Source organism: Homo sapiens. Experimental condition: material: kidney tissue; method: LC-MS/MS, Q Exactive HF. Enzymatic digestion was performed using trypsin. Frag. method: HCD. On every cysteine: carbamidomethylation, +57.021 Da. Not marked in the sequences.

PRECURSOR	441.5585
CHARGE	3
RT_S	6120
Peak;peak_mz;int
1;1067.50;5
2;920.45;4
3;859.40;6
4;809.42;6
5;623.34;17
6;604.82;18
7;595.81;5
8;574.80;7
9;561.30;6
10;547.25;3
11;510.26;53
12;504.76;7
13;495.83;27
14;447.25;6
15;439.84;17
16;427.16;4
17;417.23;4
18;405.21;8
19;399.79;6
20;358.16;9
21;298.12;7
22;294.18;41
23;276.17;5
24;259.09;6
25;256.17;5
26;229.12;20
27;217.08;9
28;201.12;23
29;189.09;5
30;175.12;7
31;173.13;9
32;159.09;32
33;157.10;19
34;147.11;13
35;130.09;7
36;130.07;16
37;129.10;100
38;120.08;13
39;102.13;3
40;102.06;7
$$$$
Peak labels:
147.11 → y_1 +K
294.18 → y_2 +F
510.26 → y_4 +SE
623.34 → y_5 +L
809.42 → y_6 +W
405.21 → y_6 2+
1067.50 → y_8 +EE
157.10 → b_2 +GV
256.17 → b_3 +V
130.09 → y_1-NH3
276.17 → y_2-H2O
920.45 → y_7-H2O
129.10 → a_2
173.13 → int LS-CO
189.09 → int SE-CO
201.12 → int LS
217.08 → int SE
229.12 → int VE
259.09 → int EE
358.16 → int VEE
102.06 → immonium E
120.08 → immonium F
159.09 → immonium W
Proposed sequence: GVVEEWLSEFK (prob. 99%)
Modified residues: none
Chemical formula: C62H91N13O19
Mass error: -1.3 ppm
Backbone bonds with an ion: 7 of 10
Source protein: Hyccin (HYCC1, Q9BYI3)
Location: 7-17
Residues whose order the peaks leave open: G1-V2, S8-E9